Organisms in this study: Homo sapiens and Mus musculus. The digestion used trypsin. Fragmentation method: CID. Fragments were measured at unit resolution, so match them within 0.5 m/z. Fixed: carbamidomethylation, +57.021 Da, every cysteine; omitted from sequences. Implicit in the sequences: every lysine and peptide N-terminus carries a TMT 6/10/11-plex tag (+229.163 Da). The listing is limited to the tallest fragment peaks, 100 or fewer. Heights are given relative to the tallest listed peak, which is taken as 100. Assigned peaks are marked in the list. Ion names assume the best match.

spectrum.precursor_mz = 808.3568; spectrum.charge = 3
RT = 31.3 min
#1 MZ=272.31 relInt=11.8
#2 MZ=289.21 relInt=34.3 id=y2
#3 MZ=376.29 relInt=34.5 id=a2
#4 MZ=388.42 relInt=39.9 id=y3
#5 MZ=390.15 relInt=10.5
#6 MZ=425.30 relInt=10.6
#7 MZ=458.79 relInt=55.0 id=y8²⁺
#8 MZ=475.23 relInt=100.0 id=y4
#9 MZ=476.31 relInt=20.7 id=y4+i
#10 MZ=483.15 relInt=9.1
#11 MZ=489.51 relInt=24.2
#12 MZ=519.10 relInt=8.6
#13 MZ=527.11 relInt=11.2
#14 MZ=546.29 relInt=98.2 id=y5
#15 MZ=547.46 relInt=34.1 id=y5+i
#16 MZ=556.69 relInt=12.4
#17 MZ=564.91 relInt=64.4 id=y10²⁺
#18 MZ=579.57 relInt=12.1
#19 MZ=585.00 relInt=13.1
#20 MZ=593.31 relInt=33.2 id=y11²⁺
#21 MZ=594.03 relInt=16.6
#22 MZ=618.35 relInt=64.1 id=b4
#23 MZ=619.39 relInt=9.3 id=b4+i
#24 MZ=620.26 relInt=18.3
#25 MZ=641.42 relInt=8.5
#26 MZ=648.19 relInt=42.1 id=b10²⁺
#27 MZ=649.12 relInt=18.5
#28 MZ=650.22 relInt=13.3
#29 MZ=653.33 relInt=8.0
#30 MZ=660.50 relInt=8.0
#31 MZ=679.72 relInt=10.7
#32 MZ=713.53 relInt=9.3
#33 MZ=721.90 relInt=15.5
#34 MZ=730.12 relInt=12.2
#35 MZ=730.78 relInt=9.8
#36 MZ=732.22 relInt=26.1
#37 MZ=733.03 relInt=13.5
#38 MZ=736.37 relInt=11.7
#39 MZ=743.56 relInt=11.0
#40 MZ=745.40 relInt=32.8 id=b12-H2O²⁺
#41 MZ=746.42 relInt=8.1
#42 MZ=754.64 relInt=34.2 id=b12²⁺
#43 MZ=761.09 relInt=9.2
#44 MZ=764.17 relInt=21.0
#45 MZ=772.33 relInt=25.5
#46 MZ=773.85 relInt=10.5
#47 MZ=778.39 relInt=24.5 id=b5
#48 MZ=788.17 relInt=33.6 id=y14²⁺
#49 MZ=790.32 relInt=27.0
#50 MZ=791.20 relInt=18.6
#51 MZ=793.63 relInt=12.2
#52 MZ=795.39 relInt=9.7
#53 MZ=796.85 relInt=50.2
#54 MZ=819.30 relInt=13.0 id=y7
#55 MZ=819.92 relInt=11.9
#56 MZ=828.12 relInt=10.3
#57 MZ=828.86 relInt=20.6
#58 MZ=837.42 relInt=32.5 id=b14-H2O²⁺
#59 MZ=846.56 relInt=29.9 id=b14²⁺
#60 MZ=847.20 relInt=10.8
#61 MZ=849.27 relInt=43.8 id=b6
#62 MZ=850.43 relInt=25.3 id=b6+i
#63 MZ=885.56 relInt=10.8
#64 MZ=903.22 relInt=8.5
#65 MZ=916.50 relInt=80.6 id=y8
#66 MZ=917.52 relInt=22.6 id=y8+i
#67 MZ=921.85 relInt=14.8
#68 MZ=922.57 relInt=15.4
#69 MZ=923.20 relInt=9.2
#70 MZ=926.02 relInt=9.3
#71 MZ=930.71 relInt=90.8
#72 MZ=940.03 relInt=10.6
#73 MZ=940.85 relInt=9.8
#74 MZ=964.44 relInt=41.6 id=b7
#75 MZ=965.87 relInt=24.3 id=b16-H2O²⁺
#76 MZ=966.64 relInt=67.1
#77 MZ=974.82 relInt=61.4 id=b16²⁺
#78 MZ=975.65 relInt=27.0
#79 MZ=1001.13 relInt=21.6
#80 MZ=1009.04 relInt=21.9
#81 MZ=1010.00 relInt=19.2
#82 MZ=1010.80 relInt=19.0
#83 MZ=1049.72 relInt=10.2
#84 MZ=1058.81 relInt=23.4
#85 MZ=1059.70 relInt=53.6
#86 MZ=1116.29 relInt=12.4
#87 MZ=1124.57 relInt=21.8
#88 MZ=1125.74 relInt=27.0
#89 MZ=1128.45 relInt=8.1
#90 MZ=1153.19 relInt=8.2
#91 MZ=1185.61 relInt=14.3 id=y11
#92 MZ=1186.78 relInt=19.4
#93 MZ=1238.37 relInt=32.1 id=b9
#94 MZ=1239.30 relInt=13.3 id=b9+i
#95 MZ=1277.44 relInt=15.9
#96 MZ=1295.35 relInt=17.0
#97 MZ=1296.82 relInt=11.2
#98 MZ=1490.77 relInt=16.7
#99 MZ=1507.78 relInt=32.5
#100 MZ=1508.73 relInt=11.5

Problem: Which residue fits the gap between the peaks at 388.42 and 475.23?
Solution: The spacing of 86.81 matches serine (S), whose residue mass is 87.03.

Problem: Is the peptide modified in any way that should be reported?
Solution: The answer is no.

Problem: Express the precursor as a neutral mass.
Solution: In daltons, 2422.049, from (m/z − 1.00728) × 3.

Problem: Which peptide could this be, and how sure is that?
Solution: SSDVCADCNGPDPSWASVNR
P(correct): 0.99
Alternatives: nothing close

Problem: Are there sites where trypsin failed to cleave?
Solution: No site was missed.

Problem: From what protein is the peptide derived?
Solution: ARF GTPase-activating protein GIT2 (Git2, Q9JLQ2, Mus musculus), residues 7 to 26.